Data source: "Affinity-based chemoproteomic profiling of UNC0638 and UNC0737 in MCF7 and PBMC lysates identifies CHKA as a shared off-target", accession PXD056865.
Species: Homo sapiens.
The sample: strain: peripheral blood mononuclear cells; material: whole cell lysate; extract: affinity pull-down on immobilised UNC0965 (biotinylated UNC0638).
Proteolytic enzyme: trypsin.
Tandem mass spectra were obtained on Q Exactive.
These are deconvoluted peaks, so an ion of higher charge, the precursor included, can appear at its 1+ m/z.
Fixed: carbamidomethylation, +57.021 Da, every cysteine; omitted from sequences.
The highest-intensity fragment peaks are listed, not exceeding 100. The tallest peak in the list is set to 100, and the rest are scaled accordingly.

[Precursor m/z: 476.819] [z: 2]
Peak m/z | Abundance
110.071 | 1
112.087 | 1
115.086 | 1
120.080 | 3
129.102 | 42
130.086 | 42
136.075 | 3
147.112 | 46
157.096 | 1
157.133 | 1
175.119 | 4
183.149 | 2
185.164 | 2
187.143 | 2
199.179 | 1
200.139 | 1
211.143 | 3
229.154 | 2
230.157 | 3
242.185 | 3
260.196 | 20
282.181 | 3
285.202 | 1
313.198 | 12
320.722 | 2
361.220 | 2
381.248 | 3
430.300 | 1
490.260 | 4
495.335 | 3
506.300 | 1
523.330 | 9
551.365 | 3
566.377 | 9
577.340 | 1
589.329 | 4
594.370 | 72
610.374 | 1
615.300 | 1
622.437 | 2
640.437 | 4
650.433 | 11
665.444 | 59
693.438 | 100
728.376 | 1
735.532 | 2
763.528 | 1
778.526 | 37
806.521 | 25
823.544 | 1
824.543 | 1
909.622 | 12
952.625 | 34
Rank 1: [Carbamyl]-LRPIAVIK
Probability correct: 0.85
Competing matches: other (confidence 0.15)
PTMs: carbamylation on the N-terminus
Formula: C44H81N13O10
Intensity explained: 88%
Backbone bonds with an ion: 6 of 7
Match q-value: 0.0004
Fragment assignments: 112.087 -> Imm-R-NH3, 129.102 -> a(1), 130.086 -> y(1)-NH3, 147.112 -> y(1), 157.096 -> b(1), 183.149 -> int. PI-CO, 211.143 -> int. PI, 242.185 -> y(2)-H2O, 260.196 -> y(2), 282.181 -> int. PIA, 285.202 -> a(2), 313.198 -> b(2), 320.722 -> y(6)(2+), 381.248 -> int. PIAV, 430.300 -> y(4), 495.335 -> a(4), 523.330 -> b(4), 566.377 -> a(5), 577.340 -> b(5)-NH3, 594.370 -> b(5), 640.437 -> y(6), 665.444 -> a(6), 693.438 -> b(6), 778.526 -> a(7), 806.521 -> b(7), 952.625 -> prec